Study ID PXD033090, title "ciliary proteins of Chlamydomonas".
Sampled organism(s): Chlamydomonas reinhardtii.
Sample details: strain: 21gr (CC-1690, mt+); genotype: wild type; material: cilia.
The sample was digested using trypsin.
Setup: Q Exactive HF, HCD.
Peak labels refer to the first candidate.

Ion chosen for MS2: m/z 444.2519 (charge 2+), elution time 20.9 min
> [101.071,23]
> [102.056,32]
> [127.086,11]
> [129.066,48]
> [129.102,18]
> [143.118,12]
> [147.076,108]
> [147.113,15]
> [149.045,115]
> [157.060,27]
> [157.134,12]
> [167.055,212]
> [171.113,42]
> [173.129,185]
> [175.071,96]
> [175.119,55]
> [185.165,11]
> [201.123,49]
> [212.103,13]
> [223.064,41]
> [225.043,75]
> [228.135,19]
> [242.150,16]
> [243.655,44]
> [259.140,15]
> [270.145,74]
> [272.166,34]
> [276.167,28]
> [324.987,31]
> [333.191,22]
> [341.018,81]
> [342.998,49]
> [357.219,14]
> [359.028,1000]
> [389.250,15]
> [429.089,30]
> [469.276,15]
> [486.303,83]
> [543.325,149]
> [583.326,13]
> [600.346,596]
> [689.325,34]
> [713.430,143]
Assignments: y1+ 175.119, y2+ 276.167, y3+ 389.250, y4+ 486.303, y4++ 243.655, y5+ 543.325, y5++ 272.166, y6+ 600.346, y7+ 713.430, y7++ 357.219, b2+ 175.071, y2-NH3+ 259.140, y4-NH3+ 469.276, y6-NH3+ 583.326, b2-H2O+ 157.060, b3-H2O+ 270.145, a2+ 147.076, int LG-CO 143.118, int LG 171.113, int SL-CO 173.129, int SL 201.123, int GGP 212.103, int LGG 228.135
ID: SSLGGPLTR
Assignment confidence: 99%
Not ruled out: none
Elemental formula: C37H66N12O13
Precursor error: +2.3 ppm
Matched intensity: 49%
From protein: Flagellar radial spoke protein 4 (RSP4, Q01656)
Protein's organism: Chlamydomonas reinhardtii
Precursor neutral mass: 886.489 Da
Order taken from the database: none